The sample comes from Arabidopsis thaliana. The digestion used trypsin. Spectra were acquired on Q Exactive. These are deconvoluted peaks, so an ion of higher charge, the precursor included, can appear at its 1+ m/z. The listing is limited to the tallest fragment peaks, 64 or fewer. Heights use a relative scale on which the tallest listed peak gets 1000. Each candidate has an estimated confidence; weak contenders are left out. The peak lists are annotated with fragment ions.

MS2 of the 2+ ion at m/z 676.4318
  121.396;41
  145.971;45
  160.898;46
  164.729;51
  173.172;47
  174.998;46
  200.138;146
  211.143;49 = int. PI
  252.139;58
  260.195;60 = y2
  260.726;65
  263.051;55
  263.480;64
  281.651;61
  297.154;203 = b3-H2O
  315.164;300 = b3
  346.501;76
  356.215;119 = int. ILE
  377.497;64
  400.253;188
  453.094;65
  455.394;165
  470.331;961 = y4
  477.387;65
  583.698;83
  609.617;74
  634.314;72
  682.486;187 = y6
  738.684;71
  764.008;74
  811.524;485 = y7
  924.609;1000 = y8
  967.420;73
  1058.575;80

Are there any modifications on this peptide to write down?
None.

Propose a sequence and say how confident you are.
- ISNILELVPIIK, very high, 99%

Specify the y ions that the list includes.
y2, y4, y6, y7 and y8.